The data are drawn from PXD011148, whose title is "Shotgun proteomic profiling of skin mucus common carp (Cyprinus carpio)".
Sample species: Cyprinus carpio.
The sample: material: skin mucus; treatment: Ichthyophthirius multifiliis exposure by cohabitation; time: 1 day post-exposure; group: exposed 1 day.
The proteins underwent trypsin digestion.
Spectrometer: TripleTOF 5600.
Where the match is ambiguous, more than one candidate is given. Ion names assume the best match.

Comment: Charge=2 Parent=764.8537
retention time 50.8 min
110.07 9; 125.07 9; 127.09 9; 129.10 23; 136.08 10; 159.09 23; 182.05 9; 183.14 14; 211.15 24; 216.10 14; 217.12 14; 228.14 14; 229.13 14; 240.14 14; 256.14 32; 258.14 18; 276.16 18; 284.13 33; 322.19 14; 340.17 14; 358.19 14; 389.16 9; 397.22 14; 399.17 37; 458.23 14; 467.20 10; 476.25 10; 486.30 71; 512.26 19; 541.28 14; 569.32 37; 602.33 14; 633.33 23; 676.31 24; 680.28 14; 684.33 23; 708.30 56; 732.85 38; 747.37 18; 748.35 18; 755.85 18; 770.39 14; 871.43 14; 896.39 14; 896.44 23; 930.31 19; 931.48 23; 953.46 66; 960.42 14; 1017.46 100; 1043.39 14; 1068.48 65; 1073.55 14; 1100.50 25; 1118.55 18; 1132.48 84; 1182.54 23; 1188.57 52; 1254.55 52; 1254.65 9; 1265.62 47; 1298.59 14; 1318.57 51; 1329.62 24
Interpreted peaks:
276.16 y2
486.30 y4
633.33 y5
748.35 y6
960.42 y8
1017.46 y9
1132.48 y10
1318.57 y11
708.30 y12++
211.15 b2
397.22 b3
896.39 b8
1043.39 b9
896.44 y8-CH4SO
953.46 y9-CH4SO
1068.48 y10-CH4SO
676.31 y12-CH4SO++
732.85 prec-CH4SO++
755.85 prec-H2O++
159.09 imm W
Call: LPWDGPDDM(ox)PLEK
Match probability: 99%
Modifications: oxidation on M9
Bond coverage: 9 of 12
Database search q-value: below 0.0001